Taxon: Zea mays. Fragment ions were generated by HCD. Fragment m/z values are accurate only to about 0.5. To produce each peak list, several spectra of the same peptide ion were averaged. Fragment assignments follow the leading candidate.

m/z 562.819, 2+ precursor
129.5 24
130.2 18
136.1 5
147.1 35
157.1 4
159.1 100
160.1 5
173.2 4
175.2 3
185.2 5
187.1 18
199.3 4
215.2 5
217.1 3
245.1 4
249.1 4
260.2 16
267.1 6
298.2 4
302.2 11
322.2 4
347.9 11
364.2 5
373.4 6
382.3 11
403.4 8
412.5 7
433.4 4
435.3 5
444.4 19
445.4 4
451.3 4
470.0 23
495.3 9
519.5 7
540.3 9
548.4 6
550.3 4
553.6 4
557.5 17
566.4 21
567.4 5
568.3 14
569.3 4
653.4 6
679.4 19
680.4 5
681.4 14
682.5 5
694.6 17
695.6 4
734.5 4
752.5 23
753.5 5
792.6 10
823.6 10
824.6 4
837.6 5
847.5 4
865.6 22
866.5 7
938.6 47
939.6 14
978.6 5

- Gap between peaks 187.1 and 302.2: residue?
  It works out to 115.1, which fits aspartate (D) (residue mass 115.0).

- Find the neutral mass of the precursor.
  Take the m/z, subtract 1.00728, multiply what remains by 2, and you get 1123.623 Da.

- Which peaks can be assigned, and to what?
  y1 +K 147.1
y2 +L 260.2
y3 +L 373.4
y4 +A 444.4
y5 +I 557.5
y6 +H 694.6
y6^2 347.9
y7 +E 823.6
y7^2 412.5
y8 +D 938.6
y8^2 470.0
y9^2 +V 519.5
b2 +SV 187.1
b3 +D 302.2
b5 +EH 568.3
b6 +I 681.4
b7 +A 752.5
b8 +L 865.6
b9 +L 978.6
y1-NH3 130.2
b5-H2O 550.3
b7-H2O 734.5
b8-H2O 847.5
a2 159.1
a5 540.3
a6 653.4
y4 iso1 445.4
b5 iso1 569.3
b6 iso1 682.5
y6 iso1 695.6
b7 iso1 753.5
y7 iso1 824.6
b8 iso1 866.5
y8 iso1 939.6

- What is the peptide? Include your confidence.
  SVDEHIALLK (0.99)

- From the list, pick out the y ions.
  y1, y2, y3, y4, y5, y6, y7, y8 and y9.

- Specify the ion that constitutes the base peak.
  m/z 159.1, ion a2, the first 2 residues (SV), charge 1+, minus CO.

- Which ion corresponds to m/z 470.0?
  The peak at m/z 470.0 belongs to y8^2, i.e. the last 8 residues (DEHIALLK), charge 2+.